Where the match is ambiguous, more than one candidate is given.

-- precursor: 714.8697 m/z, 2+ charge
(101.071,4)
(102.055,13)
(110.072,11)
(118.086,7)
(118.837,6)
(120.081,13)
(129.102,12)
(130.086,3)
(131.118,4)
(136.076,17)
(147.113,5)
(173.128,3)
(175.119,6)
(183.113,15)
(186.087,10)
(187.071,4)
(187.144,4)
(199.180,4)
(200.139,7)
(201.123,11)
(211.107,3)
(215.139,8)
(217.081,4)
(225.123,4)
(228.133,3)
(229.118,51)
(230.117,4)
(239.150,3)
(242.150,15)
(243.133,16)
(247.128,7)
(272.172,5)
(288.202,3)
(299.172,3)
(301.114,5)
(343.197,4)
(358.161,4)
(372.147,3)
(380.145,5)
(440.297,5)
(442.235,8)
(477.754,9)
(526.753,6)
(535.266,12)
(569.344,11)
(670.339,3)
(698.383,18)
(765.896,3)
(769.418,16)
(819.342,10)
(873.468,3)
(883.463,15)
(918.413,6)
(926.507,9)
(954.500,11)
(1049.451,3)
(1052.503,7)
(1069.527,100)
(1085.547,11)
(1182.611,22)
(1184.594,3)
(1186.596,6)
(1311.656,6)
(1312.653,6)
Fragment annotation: {"1069.527": "b10", "229.118": "y2-H2O", "1182.611": "b11", "698.383": "b6", "769.418": "b7", "243.133": "internal LE", "883.463": "b8", "102.055": "imm. E", "535.266": "b10^2+", "954.500": "b9", "569.344": "b5", "186.087": "internal AN", "926.507": "a9", "477.754": "b9^2+", "215.139": "internal LE-CO", "442.235": "b8^2+", "118.086": "y1", "1052.503": "b10-NH3", "247.128": "y2", "526.753": "b10-NH3^2+", "1312.653": "b12 isotope", "1311.656": "b12", "301.114": "internal NAD", "440.297": "b4", "358.161": "internal DLE", "187.071": "internal AD", "225.123": "internal LE-H2O", "239.150": "b2-NH3"}
Assignment: VRALEEANADLEV
Estimated probability: 99%
Close rivals: none in contention
Modifications: none
Calculated monoisotopic mass: 1427.7256 Da
Precursor error: -0.5 ppm
Matched intensity: 63%
Cleavages seen: 9 of 12
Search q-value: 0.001
Neutral mass: 1427.725 Da

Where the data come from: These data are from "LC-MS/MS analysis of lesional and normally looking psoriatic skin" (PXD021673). Material from Homo sapiens was analysed. Protein cleavage by trypsin. Fragmentation was carried out by HCD, with Q Exactive as the instrument.